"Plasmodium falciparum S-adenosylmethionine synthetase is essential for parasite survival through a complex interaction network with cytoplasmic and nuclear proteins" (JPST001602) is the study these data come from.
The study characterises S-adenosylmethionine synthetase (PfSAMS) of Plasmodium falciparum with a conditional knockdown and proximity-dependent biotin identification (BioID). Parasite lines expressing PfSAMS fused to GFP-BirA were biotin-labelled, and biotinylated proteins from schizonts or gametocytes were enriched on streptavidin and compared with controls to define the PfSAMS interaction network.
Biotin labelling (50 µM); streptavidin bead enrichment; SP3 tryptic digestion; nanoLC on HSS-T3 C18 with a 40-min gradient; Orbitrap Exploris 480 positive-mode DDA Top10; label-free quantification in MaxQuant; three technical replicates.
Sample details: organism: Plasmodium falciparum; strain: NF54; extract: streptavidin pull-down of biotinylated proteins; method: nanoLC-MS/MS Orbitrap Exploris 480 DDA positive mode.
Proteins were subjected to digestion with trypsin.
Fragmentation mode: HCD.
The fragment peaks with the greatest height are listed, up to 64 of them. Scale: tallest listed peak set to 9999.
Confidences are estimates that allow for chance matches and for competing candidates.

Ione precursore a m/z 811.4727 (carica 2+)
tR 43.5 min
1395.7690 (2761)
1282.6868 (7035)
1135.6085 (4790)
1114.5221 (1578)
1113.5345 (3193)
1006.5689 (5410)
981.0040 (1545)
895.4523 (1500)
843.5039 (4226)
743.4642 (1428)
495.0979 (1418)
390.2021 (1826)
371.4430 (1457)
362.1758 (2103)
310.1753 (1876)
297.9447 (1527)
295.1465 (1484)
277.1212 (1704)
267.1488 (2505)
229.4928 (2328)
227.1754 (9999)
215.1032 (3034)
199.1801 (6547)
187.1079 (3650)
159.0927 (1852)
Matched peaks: 199.1801 (a2) | 227.1754 (b2) | 390.2021 (int(IFE)) | 843.5039 (y7) | 1006.5689 (y8) | 1135.6085 (y9) | 1282.6868 (y10) | 1395.7690 (y11)
Ranking:
1. LLIFEYTNNLIIR: 90%
PTMs: none; Chemical formula: C77H124N18O20; Calculated mass: 1620.9239 Da; Precursor error: +4.3 ppm; Explained intensity: 55%; Order not fixed by the main ion series: T7-R13